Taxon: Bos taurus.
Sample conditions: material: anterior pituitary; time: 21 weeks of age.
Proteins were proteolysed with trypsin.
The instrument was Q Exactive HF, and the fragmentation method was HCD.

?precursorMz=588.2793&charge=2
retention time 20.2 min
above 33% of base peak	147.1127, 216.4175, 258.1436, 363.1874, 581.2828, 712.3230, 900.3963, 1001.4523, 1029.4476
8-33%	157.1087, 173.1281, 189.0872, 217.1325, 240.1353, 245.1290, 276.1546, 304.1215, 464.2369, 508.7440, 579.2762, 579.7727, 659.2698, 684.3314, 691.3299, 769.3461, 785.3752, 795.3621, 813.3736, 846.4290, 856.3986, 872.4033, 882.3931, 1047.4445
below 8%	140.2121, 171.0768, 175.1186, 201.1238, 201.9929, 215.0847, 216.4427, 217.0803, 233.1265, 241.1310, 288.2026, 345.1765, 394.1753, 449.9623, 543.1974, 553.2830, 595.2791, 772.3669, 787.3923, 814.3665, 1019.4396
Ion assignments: [(147.1127, "y1+ +K"), (276.1546, "y2+ +E"), (363.1874, "y3+ +S"), (464.2369, "y4+ +T"), (595.2791, "y5+ +M"), (856.3986, "y8+ +GGF"), (1019.4396, "y9+ +Y"), (581.2828, "b5+"), (712.3230, "b6+ +M"), (813.3736, "b7+ +T"), (900.3963, "b8+ +S"), (1029.4476, "b9+ +E"), (258.1436, "y2-H2O+"), (345.1765, "y3-H2O+"), (1001.4523, "y9-H2O+"), (795.3621, "b7-H2O+"), (882.3931, "b8-H2O+"), (684.3314, "a6+"), (785.3752, "a7+"), (872.4033, "a8+"), (579.2762, "prec-H2O++"), (579.7727, "prec-NH3++"), (171.0768, "internal TS-H2O"), (189.0872, "internal TS"), (217.0803, "internal SE")]
Proposed peptide: RYGGFMTSEK, very high
Chemical formula: C51H78N14O16S
Precursor error: -0.0 ppm
Intensity explained: 69%
Cleavages seen: 7 of 9
Protein's organism: Bos taurus
Residues whose order the peaks leave open: G3-F5